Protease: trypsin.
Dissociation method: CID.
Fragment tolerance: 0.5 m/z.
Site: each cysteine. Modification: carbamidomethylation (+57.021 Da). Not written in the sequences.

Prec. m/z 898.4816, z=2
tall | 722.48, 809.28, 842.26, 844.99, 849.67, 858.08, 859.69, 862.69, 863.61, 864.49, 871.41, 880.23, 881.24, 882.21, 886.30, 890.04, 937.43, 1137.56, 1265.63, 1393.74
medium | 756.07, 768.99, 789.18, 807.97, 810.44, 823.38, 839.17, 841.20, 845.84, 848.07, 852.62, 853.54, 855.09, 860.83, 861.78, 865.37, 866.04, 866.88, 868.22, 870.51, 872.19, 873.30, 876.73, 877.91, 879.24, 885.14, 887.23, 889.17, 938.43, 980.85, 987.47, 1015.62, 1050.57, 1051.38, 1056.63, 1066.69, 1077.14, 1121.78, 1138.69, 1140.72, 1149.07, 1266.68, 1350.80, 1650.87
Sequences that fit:
  FAALQQSIQSYLDAIK 0.99
Calculated mass: 1794.9516 Da
Precursor mass error: -1.6 ppm
Bond coverage: 8 of 15
Precursor neutral mass: 1794.949 Da
Order not shown by the fragments: F1-L4, Y11-L12, D13-K16
Identified fragments: y10 (1137.56); y11 (1265.63); y7 (809.28); y8 (937.43); y12 (1393.74); y6 (722.48); y9 (1050.57); y11 isotope (1266.68); y8 isotope (938.43); y10 isotope (1138.69); b9 (987.47); b12 (1350.80); y9 isotope (1051.38); y7 isotope (810.44)